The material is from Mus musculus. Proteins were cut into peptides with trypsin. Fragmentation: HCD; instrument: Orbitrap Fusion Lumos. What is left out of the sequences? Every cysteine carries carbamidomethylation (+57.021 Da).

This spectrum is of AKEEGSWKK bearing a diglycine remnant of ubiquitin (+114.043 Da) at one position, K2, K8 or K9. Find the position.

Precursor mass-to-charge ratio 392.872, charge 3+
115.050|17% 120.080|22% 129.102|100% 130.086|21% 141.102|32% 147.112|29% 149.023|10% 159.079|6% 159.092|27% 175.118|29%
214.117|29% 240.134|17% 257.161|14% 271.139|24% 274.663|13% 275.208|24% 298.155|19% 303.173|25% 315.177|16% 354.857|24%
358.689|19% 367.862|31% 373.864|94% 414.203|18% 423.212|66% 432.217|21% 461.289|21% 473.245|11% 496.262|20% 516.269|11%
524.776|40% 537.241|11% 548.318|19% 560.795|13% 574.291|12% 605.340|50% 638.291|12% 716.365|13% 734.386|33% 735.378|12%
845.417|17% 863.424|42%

The assignment to K2 agrees with y5 at 605.340, y6 at 734.386 and y7 at 863.424, while the assignment to K8 does not. Putting the modification on K2 matches y5 at 605.340, y6 at 734.386 and y7 at 863.424; putting it on K9 does not. The answer is K2, corresponding to AK[+114.0429]EEGSWKK.

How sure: high
Explained peaks:
129.102	y1-H2O
130.086	y1-NH3
147.112	y1
159.092	W immonium
274.663	y4++
275.208	y2
303.173	y5++
358.689	y6-H2O++
423.212	y7-H2O++
432.217	y7++
461.289	y3
548.318	y4
605.340	y5
716.365	y6-H2O
734.386	y6
845.417	y7-H2O
863.424	y7